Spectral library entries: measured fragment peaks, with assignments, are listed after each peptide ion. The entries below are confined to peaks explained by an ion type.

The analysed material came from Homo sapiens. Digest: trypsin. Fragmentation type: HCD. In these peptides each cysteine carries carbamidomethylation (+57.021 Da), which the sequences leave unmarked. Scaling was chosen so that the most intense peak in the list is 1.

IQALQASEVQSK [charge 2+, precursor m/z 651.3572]
129.103/0.029 [y1-H2O]
147.113/0.039 [y1]
200.104/0.040 [int QA]
214.156/0.038 [a2]
225.124/0.185 [b2-NH3]
228.133/0.037 [int VQ]
234.145/0.066 [y2]
242.151/0.792 [b2]
313.188/0.788 [b3]
344.190/0.053 [y3-H2O]
362.204/0.064 [y3]
416.178/0.042 [int QASE]
426.271/0.039 [b4]
461.273/0.146 [y4]
585.813/0.082 [y11-H2O++]
677.348/0.315 [y6]
748.388/0.448 [y7]
858.429/0.065 [y8-H2O]
859.418/0.231 [y8-NH3]
876.443/0.500 [y8]
989.532/0.419 [y9]
1060.566/1.000 [y10]
Estimated confidence: firm

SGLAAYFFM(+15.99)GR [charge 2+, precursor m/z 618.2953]
117.065/0.042 [a2]
120.080/0.319 [imm(F)]
136.075/0.292 [imm(Y)]
143.080/0.076 [int AA]
145.059/0.144 [b2]
157.132/0.094 [int LA-CO]
175.118/0.092 [y1]
185.128/0.134 [int LA]
230.147/0.059 [a3]
232.140/0.085 [y2]
240.133/0.087 [b3-H2O]
242.149/0.076 [int GLA]
256.165/0.085 [int LAA]
258.143/1.000 [b3]
301.186/0.110 [a4]
306.145/0.062 [int AAY]
311.171/0.051 [b4-H2O]
329.180/0.367 [b4]
337.158/0.052 [y5++]
362.151/0.057 [y3-NH3]
372.220/0.152 [a5]
379.175/0.075 [y3]
382.209/0.081 [b5-H2O]
400.215/0.197 [b5]
462.244/0.134 [y4-CH4SO]
526.241/0.382 [y4]
609.311/0.324 [y5-CH4SO]
673.308/0.579 [y5]
772.373/0.657 [y6-CH4SO]
836.370/0.793 [y6]
843.407/0.688 [y7-CH4SO]
907.407/0.726 [y7]
914.445/0.606 [y8-CH4SO]
978.446/0.611 [y8]
Estimated confidence: firm

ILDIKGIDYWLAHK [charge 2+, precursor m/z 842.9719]
110.071/0.480 [imm(H)]
129.102/0.817 [y1-H2O]
130.086/0.060 [y1-NH3]
147.113/0.076 [y1]
159.092/0.117 [imm(W)]
181.107/0.042 [int AH-CO]
199.180/0.370 [a2]
201.123/0.206 [int LD-CO]
209.103/0.161 [int AH]
227.175/0.308 [b2]
229.117/0.066 [int LD]
242.186/0.077 [int IK]
266.160/0.290 [y2-H2O]
284.171/0.469 [y2]
286.139/0.042 [int GID]
342.201/1.000 [b3]
350.149/0.045 [int YW]
355.208/0.288 [y3]
414.234/0.070 [int DIKG]
465.173/0.047 [int DYW]
468.290/0.135 [y4]
615.831/0.119 [y10++]
640.402/0.110 [b6]
654.367/0.108 [y5]
672.375/0.067 [y11++]
817.433/0.177 [y6]
868.511/0.036 [b8]
932.458/0.103 [y7]
1031.575/0.059 [b9]
1045.533/0.073 [y8]
1084.549/0.145 [y9-H2O]
1102.563/0.607 [y9]
1230.658/0.291 [y10]
1458.767/0.090 [y12]
Estimated confidence: firm